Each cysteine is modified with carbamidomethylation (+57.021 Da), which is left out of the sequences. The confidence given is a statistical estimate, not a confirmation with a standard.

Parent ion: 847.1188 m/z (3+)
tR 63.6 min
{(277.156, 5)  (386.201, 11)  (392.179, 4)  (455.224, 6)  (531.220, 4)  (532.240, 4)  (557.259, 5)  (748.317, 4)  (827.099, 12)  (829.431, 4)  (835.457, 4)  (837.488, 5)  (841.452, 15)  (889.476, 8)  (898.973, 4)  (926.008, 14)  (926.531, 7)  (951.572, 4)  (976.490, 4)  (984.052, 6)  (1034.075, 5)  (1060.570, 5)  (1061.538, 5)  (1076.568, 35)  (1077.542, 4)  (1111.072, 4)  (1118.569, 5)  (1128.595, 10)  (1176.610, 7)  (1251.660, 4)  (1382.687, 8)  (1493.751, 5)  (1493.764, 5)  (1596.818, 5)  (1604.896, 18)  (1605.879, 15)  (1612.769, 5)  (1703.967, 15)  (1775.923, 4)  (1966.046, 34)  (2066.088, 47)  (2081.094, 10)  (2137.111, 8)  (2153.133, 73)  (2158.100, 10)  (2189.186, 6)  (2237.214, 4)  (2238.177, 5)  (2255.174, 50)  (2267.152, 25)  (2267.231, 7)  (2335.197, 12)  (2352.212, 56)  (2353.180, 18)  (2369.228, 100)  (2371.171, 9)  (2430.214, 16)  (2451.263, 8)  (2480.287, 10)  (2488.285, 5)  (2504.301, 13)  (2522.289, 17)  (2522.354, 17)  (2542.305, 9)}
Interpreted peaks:
837.488,y7
1604.896,y14
1703.967,y15 +V
926.008,y16++ +F
1966.046,y17 +D
1034.075,y18++ +T
2255.174,y20 +TS
2369.228,y21 +N
386.201,b4
1176.610,b11
2137.111,y19-NH3
2237.214,y20-H2O
2238.177,y20-NH3
2352.212,y21-NH3
2451.263,y22-NH3
455.224,b5-H2O
557.259,b6-NH3
841.452,prec-NH3+++
Peptide call: AVNTSTDFVIQLDNAIKNSYVVK [0.90]
Modifications: none | Monoisotopic mass: 2538.3330 Da | Matched intensity: 43% | Cleavages seen: 10 of 22 | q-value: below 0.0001 | Neutral mass: 2538.335 Da | Order not shown by the fragments: A1-V2, I10-Q11, L12-I16, K17-K23

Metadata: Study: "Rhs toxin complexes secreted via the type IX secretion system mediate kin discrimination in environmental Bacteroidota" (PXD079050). The sample derives from Chryseobacterium nematophagum. Sample details: material: culture supernatant (secreted proteins); genotype: wild type; time: overnight culture; extract: TCA precipitation. Proteins were cut into peptides with trypsin. Acquired on timsTOF HT.